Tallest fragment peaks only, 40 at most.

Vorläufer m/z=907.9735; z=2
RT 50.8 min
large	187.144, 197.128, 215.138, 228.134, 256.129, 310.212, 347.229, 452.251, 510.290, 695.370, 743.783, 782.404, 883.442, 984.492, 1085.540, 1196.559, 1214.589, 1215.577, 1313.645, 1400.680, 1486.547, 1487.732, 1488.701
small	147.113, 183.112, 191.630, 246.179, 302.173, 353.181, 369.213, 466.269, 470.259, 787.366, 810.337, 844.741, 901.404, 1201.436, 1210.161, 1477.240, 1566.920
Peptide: LTISSVETTTSGQYTVK
Probability correct: 99%
Modified residues: none
Monoisotopic mass: 1813.9309 Da
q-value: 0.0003
Order not fixed by the main ion series: L1-T2, G12-Q13
Peak labels: y1 (147.113) | a2 (187.144) | b2-H2O (197.128) | b2 (215.138) | y2 (246.179) | b3-H2O (310.212) | y3 (347.229) | y4 (510.290) | y6 (695.370) | y7 (782.404) | y8 (883.442) | y9 (984.492) | y10 (1085.540) | y11-H2O (1196.559) | y11 (1214.589) | y12 (1313.645) | y13 (1400.680) | y14 (1487.732)

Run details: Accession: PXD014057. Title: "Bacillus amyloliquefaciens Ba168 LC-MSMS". The material is from Bacillus amyloliquefaciens. Cleaved with trypsin. Instrument = Q Exactive.